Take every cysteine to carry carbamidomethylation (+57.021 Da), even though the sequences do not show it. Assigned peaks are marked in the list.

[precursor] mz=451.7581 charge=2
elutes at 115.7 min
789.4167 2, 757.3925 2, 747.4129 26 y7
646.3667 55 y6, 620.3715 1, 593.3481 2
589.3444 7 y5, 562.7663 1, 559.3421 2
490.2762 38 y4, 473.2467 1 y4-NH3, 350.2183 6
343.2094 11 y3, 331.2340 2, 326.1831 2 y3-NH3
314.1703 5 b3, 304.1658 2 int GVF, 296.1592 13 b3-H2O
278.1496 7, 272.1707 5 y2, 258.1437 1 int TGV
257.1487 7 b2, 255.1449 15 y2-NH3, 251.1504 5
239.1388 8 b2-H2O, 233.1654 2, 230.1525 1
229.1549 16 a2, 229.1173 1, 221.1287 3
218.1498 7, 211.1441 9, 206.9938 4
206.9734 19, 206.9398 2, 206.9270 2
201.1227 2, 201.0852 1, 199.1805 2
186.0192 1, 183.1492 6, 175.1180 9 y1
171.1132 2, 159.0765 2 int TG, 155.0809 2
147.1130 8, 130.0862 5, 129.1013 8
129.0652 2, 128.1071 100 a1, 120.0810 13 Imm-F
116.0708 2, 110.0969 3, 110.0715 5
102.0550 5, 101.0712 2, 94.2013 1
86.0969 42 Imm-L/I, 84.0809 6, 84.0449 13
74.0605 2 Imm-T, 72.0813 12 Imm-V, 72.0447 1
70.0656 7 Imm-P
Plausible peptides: {"[Acetyl]-LTGVFAPR": "99%"}
Formula: C42H67N11O11
Monoisotopic mass: 901.5022 Da
Observed mass: 901.502 Da

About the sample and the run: The biological source of the sample is Homo sapiens. The proteins had been digested by trypsin. The spectra were recorded with HCD fragmentation.